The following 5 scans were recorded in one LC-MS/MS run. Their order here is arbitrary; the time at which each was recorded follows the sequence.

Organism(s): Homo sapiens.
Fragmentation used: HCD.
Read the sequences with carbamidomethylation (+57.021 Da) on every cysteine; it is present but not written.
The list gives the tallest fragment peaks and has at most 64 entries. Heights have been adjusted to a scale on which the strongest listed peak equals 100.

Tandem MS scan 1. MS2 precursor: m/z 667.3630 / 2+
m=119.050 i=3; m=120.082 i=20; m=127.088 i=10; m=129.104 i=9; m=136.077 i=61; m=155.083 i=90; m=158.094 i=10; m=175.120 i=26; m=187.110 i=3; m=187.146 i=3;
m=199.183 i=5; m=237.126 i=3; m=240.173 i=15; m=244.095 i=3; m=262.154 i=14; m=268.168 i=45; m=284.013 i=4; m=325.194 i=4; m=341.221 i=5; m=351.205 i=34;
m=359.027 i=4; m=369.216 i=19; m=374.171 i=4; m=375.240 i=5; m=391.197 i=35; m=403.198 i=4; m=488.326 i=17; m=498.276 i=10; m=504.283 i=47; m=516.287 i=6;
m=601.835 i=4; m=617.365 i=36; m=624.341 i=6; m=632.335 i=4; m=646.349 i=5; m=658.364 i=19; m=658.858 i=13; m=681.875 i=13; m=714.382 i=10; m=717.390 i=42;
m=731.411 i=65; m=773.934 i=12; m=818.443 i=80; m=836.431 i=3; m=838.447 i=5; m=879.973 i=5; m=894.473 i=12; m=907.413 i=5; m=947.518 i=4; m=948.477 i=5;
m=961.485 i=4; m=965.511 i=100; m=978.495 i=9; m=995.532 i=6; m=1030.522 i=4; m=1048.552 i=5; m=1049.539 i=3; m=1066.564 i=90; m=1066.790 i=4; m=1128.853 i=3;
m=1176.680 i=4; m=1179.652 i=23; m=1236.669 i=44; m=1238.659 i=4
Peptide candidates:
  PGLTFSNELISR [0.99]
Peak labels: y1 at 175.120; y2 at 262.154; y3 at 375.240; y4 at 488.326; y5 at 617.365; y6 at 731.411; y7 at 818.443; y8 at 965.511; y9 at 1066.564; y10 at 1179.652; y11 at 1236.669; b2 at 155.083; b3 at 268.168; b4 at 369.216; b5 at 516.287; y1-NH3 at 158.094; y6-NH3 at 714.382; y8-NH3 at 948.477; y9-H2O at 1048.552; y9-NH3 at 1049.539; b4-H2O at 351.205; b5-H2O at 498.276; a2 at 127.088; a3 at 240.173; a4 at 341.221; prec-H2O(2+) at 658.364; prec-NH3(2+) at 658.858; int(NE) at 244.095; F immonium at 120.082
Recorded at 57.6 min

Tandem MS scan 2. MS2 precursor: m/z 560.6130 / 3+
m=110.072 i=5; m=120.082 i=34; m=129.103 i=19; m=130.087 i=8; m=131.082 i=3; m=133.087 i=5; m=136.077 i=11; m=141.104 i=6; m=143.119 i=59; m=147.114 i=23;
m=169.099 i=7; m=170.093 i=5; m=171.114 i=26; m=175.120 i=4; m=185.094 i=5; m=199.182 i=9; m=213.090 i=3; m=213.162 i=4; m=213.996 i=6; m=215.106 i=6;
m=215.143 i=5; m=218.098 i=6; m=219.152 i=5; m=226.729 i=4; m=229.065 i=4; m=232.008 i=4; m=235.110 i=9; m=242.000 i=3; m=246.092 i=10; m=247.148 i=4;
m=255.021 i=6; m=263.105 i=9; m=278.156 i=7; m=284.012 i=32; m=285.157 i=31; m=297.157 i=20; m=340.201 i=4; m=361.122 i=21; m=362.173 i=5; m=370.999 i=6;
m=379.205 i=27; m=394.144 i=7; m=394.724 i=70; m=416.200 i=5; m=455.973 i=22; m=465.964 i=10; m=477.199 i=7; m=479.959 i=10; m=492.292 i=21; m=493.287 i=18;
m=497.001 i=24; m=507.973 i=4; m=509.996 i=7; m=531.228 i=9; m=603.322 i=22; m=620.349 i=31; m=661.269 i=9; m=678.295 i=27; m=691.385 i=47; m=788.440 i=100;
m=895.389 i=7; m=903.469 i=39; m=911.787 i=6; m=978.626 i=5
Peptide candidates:
  GLNMDFVDPAQITMK [0.99]
Peak labels: y1 at 147.114; y2 at 278.156; y3 at 379.205; y4 at 492.292; y5 at 620.349; y6 at 691.385; y7 at 788.440; y7(2+) at 394.724; y8 at 903.469; b2 at 171.114; b3 at 285.157; b4 at 416.200; b5 at 531.228; b6 at 678.295; y1-H2O at 129.103; y1-NH3 at 130.087; y5-NH3 at 603.322; b6-NH3 at 661.269; a2 at 143.119; int(PA-CO) at 141.104; int(PA) at 169.099; int(DP-CO) at 185.094; int(DP) at 213.090; int(VD) at 215.106; int(IT) at 215.143; int(NM-CO) at 218.098; int(FV-CO) at 219.152; int(DF-CO) at 235.110; int(NM) at 246.092; int(FV) at 247.148; int(DF) at 263.105; int(PAQ) at 297.157; int(NMD) at 361.122; int(DFV) at 362.173; int(MDF) at 394.144; int(DFVD) at 477.199; F immonium at 120.082
Recorded at 55.5 min

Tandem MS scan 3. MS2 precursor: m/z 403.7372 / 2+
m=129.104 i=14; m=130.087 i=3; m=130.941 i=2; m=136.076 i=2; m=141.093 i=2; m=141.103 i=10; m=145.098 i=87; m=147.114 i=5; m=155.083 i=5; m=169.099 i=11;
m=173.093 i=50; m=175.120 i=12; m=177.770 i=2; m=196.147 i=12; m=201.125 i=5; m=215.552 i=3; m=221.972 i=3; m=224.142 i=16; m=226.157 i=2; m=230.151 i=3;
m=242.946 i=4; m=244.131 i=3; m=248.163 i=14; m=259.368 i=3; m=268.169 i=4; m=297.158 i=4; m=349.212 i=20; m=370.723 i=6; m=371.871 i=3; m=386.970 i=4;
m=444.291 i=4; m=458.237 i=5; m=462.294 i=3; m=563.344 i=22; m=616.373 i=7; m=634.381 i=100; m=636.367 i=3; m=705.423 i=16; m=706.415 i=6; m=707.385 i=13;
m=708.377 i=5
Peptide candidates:
  TAATLTTK [0.99]
Peak labels: y1 at 147.114; y2 at 248.163; y3 at 349.212; y4 at 462.294; y5 at 563.344; y6 at 634.381; y7 at 705.423; b2 at 173.093; b3 at 244.131; y1-H2O at 129.104; y1-NH3 at 130.087; y2-H2O at 230.151; y4-H2O at 444.291; y6-H2O at 616.373; b2-H2O at 155.083; a2 at 145.098
Recorded at 20.2 min

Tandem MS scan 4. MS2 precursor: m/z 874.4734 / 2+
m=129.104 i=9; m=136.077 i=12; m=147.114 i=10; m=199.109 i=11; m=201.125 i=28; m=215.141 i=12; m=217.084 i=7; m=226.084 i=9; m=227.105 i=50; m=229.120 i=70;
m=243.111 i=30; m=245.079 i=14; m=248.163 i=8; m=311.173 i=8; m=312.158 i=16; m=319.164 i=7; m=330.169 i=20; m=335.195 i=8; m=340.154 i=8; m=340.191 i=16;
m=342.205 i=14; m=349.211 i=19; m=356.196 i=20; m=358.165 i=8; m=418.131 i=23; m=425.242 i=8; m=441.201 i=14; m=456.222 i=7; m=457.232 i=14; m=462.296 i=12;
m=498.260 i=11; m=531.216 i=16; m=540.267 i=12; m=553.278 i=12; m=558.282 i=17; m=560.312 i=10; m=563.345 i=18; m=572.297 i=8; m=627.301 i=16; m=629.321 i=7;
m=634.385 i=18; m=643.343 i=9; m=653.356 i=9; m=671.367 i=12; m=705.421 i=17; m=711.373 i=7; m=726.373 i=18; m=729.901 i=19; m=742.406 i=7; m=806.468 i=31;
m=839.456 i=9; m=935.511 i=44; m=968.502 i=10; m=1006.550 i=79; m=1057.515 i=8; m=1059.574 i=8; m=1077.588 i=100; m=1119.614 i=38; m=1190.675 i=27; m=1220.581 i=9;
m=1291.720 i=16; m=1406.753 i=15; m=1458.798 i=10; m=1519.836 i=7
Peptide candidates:
  VELDTLAAETAATLTTK [0.99]
Peak labels: y1 at 147.114; y2 at 248.163; y3 at 349.211; y4 at 462.296; y5 at 563.345; y6 at 634.385; y7 at 705.421; y8 at 806.468; y9 at 935.511; y10 at 1006.550; y11 at 1077.588; y12 at 1190.675; y13 at 1291.720; y14 at 1406.753; y15 at 1519.836; b2 at 229.120; b3 at 342.205; b4 at 457.232; b5 at 558.282; b6 at 671.367; b7 at 742.406; y1-H2O at 129.104; y11-H2O at 1059.574; b5-H2O at 540.267; b6-H2O at 653.356; a2 at 201.125; int(TL) at 215.141; int(DT) at 217.084; int(LDT-H2O) at 312.158; int(LDT) at 330.169; int(ELD-H2O) at 340.154; int(ELD) at 358.165
Recorded at 56.9 min

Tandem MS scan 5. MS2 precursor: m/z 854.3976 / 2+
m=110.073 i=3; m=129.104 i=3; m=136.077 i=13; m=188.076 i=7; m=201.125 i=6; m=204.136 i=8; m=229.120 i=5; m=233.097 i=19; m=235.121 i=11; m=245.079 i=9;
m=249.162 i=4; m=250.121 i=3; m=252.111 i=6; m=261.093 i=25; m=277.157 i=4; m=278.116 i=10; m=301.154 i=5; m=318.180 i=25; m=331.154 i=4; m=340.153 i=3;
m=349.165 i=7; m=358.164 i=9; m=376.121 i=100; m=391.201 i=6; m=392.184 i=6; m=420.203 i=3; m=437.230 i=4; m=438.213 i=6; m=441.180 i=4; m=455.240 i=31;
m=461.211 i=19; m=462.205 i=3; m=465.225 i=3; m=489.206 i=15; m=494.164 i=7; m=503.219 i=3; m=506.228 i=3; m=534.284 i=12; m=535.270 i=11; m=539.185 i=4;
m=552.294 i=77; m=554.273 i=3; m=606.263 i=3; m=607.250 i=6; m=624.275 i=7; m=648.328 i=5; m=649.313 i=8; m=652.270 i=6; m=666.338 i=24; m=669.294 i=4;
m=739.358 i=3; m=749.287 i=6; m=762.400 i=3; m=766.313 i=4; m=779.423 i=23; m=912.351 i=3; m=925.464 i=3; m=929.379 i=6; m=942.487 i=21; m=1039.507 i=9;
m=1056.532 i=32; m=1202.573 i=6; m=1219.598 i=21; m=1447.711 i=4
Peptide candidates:
  MEDLYNYINPHNGK [0.99]
Peak labels: y2 at 204.136; y3 at 318.180; y4 at 455.240; y5 at 552.294; y6 at 666.338; y7 at 779.423; y8 at 942.487; y9 at 1056.532; y10 at 1219.598; y12 at 1447.711; b2 at 261.093; b3 at 376.121; b4 at 489.206; b5 at 652.270; b6 at 766.313; b7 at 929.379; y1-H2O at 129.104; y3-NH3 at 301.154; y4-H2O at 437.230; y4-NH3 at 438.213; y5-NH3 at 535.270; y6-NH3 at 649.313; y7-NH3 at 762.400; y8-NH3 at 925.464; y9-NH3 at 1039.507; y10-NH3 at 1202.573; b6-NH3 at 749.287; b7-NH3 at 912.351; a2 at 233.097; a4 at 461.211; a5 at 624.275; int(DL-CO) at 201.125; int(DL) at 229.120; int(PH) at 235.121; int(ED) at 245.079; int(LY-CO) at 249.162; int(YN-CO) at 250.121; int(HN) at 252.111; int(LY) at 277.157; int(YN) at 278.116; int(EDL-H2O) at 340.153; int(NPH) at 349.165; int(EDL) at 358.164; int(LYN) at 391.201; int(DLY) at 392.184; int(YNY) at 441.180; int(DLYN) at 506.228; H immonium at 110.073; Y immonium at 136.077
Recorded at 58.2 min